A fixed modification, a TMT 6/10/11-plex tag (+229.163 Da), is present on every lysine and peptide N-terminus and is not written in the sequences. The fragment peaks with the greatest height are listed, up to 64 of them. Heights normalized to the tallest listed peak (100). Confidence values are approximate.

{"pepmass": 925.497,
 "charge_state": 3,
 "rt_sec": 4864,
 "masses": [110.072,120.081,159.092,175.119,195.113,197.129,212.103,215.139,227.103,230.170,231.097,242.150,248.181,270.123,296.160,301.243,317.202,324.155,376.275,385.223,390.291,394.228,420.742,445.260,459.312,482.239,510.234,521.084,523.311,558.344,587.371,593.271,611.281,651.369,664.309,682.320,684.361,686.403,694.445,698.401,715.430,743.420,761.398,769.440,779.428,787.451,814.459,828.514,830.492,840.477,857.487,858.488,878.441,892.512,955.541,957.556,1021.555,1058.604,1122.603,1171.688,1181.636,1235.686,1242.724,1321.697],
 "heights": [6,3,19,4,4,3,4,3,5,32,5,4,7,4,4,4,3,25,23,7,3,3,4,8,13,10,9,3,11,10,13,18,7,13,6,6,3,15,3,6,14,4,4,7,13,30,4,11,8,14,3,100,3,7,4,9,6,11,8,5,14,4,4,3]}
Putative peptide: SQLQTAPPEWTALTEIQQM(ox)K, 99%
Modifications: oxidation on M19
Calculated mass: 2773.4726 Da
Cleavages seen: 16 of 19
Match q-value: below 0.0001
Observed mass: 2773.469 Da
Interpreted peaks: 159.092 -> immonium W | 195.113 -> int PP | 197.129 -> int LT-H2O | 215.139 -> int LT | 227.103 -> int PE | 230.170 -> tag ion | 231.097 -> int TE | 242.150 -> int QL | 317.202 -> b1 | 324.155 -> int PPE | 376.275 -> y1 | 445.260 -> b2 | 459.312 -> y2-CH4SO | 510.234 -> int PPEW | 523.311 -> y2 | 558.344 -> b3 | 587.371 -> y3-CH4SO | 611.281 -> int PPEWT | 651.369 -> y3 | 682.320 -> int PPEWTA | 686.403 -> b4 | 715.430 -> y4-CH4SO | 769.440 -> b5-H2O | 779.428 -> y4 | 787.451 -> b5 | 828.514 -> y5-CH4SO | 830.492 -> a6 | 840.477 -> b6-H2O | 858.488 -> b6 | 892.512 -> y5 | 955.541 -> b7 | 957.556 -> y6-CH4SO | 1021.555 -> y6 | 1058.604 -> y7-CH4SO | 1122.603 -> y7 | 1171.688 -> y8-CH4SO | 1181.636 -> b9 | 1235.686 -> y8 | 1242.724 -> y9-CH4SO

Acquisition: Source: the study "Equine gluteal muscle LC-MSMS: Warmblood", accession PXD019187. Sample species: Equus caballus. Sample conditions: strain: Warmblood; material: gluteus medius muscle; mixed groups: myofibrillar myopathy and control horses in one TMT10 set; extract: RIPA buffer protein extract, tryptic peptides. Enzyme used for proteolysis: trypsin. The instrument in this experiment was Q Exactive HF.